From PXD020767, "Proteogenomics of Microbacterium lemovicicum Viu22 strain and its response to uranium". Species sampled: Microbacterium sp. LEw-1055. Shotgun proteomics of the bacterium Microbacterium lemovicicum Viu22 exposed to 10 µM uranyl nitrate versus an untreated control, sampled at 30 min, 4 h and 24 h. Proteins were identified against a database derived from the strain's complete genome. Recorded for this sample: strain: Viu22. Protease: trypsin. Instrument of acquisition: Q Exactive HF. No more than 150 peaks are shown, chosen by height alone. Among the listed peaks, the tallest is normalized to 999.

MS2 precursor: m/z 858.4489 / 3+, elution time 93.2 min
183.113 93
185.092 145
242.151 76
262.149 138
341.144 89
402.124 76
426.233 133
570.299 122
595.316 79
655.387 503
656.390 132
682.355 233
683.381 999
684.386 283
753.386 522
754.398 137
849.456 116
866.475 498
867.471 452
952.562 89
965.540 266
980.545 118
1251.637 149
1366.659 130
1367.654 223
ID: RGEGIGIPSIQVDGNDVLASYAVSR 90%
Modifications: none; Chemical formula: C110H181N33O38; Theoretical neutral mass: 2572.3245 Da; Matched intensity: 91%; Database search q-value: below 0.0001; Measured neutral mass: 2572.325 Da
Ions assigned: 185.092 int. PS | 242.151 int. IQ | 262.149 y2+ | 402.124 int. DGND | 426.233 int. PSIQ | 570.299 b6+ | 595.316 y5+ | 655.387 a7+ | 656.390 a7+ iso1 | 682.355 y6+ | 683.381 b7+ | 684.386 b7+ iso1 | 753.386 y7+ | 849.456 b9-H2O+ | 866.475 y8+ | 867.471 y8+ iso1 | 952.562 a10+ | 965.540 y9+ | 980.545 b10+ | 1251.637 y12+ | 1366.659 y13+